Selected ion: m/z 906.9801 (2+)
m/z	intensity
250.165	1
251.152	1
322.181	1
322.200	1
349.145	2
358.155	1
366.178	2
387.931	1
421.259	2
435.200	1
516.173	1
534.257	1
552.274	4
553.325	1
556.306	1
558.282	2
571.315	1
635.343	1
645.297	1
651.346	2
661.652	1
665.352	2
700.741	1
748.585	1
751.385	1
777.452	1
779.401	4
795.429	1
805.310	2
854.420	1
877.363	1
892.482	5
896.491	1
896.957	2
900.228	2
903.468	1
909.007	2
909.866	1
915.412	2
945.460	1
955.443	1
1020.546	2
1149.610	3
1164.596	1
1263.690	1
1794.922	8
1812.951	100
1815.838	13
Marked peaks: 421.259 (y3), 651.346 (y5), 779.401 (y6), 892.482 (y7), 1020.546 (y8), 251.152 (b2), 366.178 (b3), 552.274 (b5), 665.352 (b6), 1263.690 (b11), 435.200 (b4-H2O), 534.257 (b5-H2O), 903.468 (b8-H2O), 1812.951 (p)
Likeliest peptide: HLDSVLQQLQTEVFR, probability 99%
Chemical formula: C80H129N23O25
Error: -4.1 ppm
Intensity explained: 66%
Cleavages seen: 10 of 14
Protein match: Insulin-like growth factor-binding protein 6 (IGFBP6, Q05718)
Species: Bos taurus
Precursor neutral mass: 1811.946 Da
Order not fixed by the main ion series: H1-L2, S4-V5, V13-R15

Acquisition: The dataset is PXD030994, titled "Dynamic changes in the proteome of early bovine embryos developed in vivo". The sample under study is from Bos taurus. Sample details: strain: Holstein (donor dams); material: pooled embryos; setting: developed in vivo; time: 8-12 cell stage. Cleaved with trypsin. Instrument = timsTOF Pro.